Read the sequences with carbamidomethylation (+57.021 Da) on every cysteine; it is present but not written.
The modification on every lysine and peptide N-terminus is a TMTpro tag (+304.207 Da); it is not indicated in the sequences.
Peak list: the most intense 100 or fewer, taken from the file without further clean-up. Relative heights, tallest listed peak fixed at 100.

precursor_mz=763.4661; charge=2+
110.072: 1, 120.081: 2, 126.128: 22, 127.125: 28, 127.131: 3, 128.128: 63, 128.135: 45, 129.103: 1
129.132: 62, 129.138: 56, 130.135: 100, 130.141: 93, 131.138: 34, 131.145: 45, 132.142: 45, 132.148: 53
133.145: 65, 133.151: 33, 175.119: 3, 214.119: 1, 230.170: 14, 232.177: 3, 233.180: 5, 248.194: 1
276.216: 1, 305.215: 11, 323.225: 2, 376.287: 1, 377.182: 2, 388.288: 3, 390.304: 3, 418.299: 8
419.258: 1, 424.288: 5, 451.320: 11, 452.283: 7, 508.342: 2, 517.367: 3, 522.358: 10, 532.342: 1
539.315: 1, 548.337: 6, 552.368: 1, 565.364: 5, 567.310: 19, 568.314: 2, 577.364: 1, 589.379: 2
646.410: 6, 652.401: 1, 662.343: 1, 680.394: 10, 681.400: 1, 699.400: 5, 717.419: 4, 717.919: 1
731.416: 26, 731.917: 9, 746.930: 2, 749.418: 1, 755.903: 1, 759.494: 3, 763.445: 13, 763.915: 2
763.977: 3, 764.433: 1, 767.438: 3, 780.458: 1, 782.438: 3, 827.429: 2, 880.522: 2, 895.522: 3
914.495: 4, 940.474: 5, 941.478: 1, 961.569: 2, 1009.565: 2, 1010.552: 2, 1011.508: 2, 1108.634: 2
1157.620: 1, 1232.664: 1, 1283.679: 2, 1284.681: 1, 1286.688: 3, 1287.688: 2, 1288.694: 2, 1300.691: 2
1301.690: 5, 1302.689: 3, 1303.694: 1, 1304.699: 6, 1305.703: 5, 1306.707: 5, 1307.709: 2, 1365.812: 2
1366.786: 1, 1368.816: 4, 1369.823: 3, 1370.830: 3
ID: LVELW[Oxidation]GGK
Conf.: good
Could also be: -
Mods: oxidation on W5
Chemical formula: C59[13C]14H118N12[15N]4O18
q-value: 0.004
From protein: Exportin-T (XPOT, O43592)
Location: 852-859
Stretches of unproven order: none
Labelled peaks:
126.128  tag reporter
127.125  tag reporter
127.131  tag reporter
128.128  tag reporter
128.135  tag reporter
129.132  tag reporter
129.138  tag reporter
130.135  tag reporter
130.141  tag reporter
131.138  tag reporter
131.145  tag reporter
132.142  tag reporter
132.148  tag reporter
133.145  tag reporter
133.151  tag reporter
305.215  intact tag
390.304  a1
418.299  b1
451.320  y1
508.342  y2
517.367  b2
548.337  y3-NH3
565.364  y3
646.410  b3
759.494  b4
767.438  y4
880.522  y5
961.569  b5
1009.565  y6
1108.634  y7

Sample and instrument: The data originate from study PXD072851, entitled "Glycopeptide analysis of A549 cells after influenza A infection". Recorded for this sample: organism: Homo sapiens; influenza A virus; strain: A549; material: cells; fraction: F14. enzyme=trypsin. Precursor fragmentation: HCD.